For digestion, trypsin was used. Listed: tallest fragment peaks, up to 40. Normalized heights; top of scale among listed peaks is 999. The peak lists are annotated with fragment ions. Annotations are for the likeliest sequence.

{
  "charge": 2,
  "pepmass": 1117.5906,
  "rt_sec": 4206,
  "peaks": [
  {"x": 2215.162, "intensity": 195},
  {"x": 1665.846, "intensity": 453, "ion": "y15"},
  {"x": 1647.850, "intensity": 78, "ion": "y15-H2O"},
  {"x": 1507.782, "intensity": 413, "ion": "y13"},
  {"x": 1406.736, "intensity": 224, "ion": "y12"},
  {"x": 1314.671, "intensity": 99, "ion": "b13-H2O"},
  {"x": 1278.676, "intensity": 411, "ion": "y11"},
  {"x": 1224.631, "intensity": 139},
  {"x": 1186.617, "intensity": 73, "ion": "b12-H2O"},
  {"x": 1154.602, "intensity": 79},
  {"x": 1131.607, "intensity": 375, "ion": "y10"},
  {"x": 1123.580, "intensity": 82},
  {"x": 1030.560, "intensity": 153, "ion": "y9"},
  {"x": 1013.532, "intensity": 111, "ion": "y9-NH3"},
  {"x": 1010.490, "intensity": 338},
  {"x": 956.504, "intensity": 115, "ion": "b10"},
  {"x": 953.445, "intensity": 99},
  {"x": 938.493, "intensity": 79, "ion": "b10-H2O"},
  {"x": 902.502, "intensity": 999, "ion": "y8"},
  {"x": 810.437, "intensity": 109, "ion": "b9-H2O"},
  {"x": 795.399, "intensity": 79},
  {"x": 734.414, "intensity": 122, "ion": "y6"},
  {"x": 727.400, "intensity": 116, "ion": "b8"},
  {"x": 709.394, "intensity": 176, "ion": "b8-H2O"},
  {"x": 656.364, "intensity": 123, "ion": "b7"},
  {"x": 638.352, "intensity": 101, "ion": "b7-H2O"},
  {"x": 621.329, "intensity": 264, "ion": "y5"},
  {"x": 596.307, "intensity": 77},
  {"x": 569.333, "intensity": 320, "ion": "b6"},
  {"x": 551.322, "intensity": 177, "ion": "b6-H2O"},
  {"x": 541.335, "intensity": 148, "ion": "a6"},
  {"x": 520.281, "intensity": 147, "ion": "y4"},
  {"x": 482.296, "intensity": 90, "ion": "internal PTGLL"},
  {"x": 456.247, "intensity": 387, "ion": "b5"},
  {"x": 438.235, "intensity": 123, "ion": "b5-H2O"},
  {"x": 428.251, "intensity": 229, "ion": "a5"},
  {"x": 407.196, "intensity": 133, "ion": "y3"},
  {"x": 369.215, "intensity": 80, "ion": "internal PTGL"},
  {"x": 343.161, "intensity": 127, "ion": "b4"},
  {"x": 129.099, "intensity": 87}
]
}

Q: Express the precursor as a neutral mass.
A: From (m/z − 1.00728) × 2 we get 2233.167 Da.

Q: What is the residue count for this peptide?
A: A total of 21 residues.

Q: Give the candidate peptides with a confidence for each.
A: SPTGLLSATQFTQPALTLMEK (very strong, 99%)

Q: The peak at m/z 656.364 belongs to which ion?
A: m/z 656.364 = b7; the first 7 residues (SPTGLLS), charge 1+.